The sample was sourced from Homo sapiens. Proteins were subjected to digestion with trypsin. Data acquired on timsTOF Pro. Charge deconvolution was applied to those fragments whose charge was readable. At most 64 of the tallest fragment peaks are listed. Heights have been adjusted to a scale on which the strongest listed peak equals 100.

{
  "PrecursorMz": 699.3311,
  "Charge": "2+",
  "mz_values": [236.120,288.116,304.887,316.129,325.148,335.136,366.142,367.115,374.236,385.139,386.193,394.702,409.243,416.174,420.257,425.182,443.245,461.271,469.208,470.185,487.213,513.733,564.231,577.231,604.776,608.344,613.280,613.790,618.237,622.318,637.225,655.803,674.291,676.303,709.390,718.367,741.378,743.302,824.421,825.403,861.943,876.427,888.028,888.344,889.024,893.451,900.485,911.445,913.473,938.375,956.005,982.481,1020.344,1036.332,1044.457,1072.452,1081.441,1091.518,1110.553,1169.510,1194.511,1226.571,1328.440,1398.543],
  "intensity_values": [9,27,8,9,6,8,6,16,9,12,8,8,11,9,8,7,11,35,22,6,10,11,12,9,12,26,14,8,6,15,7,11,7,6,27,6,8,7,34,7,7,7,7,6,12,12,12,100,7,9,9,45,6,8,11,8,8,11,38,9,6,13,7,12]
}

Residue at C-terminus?
K, lysine.

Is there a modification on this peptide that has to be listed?
Yes: deamidation on N3.

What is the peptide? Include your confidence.
TAN(+0.98)QASDTFSGIGK (very likely)

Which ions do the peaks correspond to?
ion	m/z
b_3	288.116
y_4	374.236
b_4	416.174
y_5	461.271
b_5-H2O	469.208
b_5-NH3	470.185
b_5	487.213
y_12-NH3²⁺	604.776
y_6	608.344
y_12²⁺	613.280
y_7	709.390
y_8	824.421
y_9-H2O	893.451
y_9	911.445
y_10	982.481
b_11	1081.441
y_11	1110.553
b_12	1194.511

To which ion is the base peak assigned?
The peak at m/z 911.445 is assigned to y_9, which represents the last 9 residues (SDTFSGIGK), charge 1+.

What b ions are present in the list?
b3, b4, b5, b11 and b12.

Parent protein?
Adipogenesis regulatory factor (ADIRF, Q15847), residues 57 to 70.

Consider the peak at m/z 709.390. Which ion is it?
The annotation at m/z 709.390 is y_7, which stands for the last 7 residues (TFSGIGK), charge 1+.